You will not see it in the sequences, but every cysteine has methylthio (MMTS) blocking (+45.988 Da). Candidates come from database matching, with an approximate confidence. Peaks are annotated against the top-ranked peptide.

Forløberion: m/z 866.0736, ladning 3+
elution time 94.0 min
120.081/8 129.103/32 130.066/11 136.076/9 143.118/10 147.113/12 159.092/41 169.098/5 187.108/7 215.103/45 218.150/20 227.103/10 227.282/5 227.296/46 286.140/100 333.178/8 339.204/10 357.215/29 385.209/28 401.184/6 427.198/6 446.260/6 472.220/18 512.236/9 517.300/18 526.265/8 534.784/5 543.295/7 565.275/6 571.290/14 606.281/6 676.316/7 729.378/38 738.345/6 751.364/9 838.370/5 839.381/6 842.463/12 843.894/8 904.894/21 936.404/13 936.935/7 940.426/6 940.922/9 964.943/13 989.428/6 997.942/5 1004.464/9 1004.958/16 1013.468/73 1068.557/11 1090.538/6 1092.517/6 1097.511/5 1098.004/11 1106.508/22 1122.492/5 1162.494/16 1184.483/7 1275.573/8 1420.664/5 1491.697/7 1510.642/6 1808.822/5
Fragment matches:
147.113 → y1 +K
218.150 → y2 +A
333.178 → y3 +D
446.260 → y4 +L
517.300 → y5 +A
729.378 → y7 +PD
842.463 → y8 +L
1068.557 → y10 +PE
534.784 → y10++
1420.664 → y13 +SE[+21.9819]N
1491.697 → y14 +A
964.943 → y18++
1013.468 → y19++ +P
1106.508 → y20++ +W
215.103 → b2 +VD
286.140 → b3 +A
385.209 → b4 +V
571.290 → b5 +W
129.103 → y1-H2O
526.265 → y10-NH3++
1004.464 → y19-H2O++
1004.958 → y19-NH3++
1097.511 → y20-H2O++
1098.004 → y20-NH3++
1510.642 → b14-H2O
187.108 → a2
357.215 → a4
543.295 → a5
227.103 → int PE
472.220 → int DAVW
512.236 → int PDALD
606.281 → int PGWGHA
159.092 → imm(W)
ID: VDAVWPGWGHASENPELPDALDAK with a sodium ion in place of a proton (+21.982 Da); the site is not settled (prob. 90%)

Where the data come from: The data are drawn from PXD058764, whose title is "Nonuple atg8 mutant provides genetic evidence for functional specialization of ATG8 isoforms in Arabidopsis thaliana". The sample originates from Arabidopsis thaliana. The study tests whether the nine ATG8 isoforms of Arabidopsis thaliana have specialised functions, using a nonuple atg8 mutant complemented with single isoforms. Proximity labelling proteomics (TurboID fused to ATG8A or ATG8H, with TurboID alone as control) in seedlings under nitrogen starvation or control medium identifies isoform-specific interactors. Conditions of this sample: strain: Col-0; material: seedlings, 7-day-old; extract: streptavidin pull-down of biotinylated proteins, on-bead trypsin digest. The digestion used trypsin. MS2 spectra: HCD, acquired on Orbitrap Exploris 480.